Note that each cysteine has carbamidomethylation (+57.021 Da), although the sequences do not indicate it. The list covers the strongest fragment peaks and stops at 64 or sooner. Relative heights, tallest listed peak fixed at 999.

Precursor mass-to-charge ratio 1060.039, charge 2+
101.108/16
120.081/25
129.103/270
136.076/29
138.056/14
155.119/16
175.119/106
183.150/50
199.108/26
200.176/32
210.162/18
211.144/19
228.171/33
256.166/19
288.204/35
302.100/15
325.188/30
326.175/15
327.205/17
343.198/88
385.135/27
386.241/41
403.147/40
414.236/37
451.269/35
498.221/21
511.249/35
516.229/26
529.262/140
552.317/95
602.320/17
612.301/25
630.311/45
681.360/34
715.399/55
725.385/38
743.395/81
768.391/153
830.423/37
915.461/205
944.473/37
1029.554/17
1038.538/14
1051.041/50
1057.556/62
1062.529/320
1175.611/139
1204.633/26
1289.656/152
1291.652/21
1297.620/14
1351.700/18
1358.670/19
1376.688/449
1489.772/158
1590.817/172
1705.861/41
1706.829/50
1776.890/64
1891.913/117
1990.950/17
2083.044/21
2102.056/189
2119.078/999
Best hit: KVDADTLSNLFFSETYLR (99%)
Modified residues: none
Elemental formula: C96H147N23O31
Matched intensity: 84%
Bond coverage: 16 of 17
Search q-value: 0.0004
Fragment assignments:
101.108: a(1)
120.081: immonium F
136.076: immonium Y
175.119: y(1)
200.176: a(2)
210.162: b(2)-H2O
211.144: b(2)-NH3
228.171: b(2)
288.204: y(2)
302.100: int. DAD
325.188: b(3)-H2O
326.175: b(3)-NH3
343.198: b(3)
386.241: a(4)
403.147: int. DADT
414.236: b(4)
451.269: y(3)
511.249: b(5)-H2O
529.262: b(5)
552.317: y(4)
602.320: a(6)
612.301: b(6)-H2O
630.311: b(6)
681.360: y(5)
715.399: a(7)
725.385: b(7)-H2O
743.395: b(7)
768.391: y(6)
830.423: b(8)
915.461: y(7)
944.473: b(9)
1029.554: a(10)
1051.041: parent-H2O(2+)
1057.556: b(10)
1062.529: y(8)
1175.611: y(9)
1204.633: b(11)
1289.656: y(10)
1351.700: b(12)
1358.670: y(11)-H2O
1376.688: y(11)
1489.772: y(12)
1590.817: y(13)
1705.861: y(14)
1776.890: y(15)
1891.913: y(16)
2119.078: parent

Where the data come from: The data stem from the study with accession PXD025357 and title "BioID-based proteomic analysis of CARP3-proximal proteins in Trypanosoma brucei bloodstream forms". Taxonomy: Trypanosoma brucei. Recorded for this sample: material: cells; time: bloodstream form. Proteolytic enzyme: trypsin. Measurements were performed with Q Exactive as the instrument. The peak lists were processed by MaxQuant, which moves fragments of known charge to their 1+ m/z.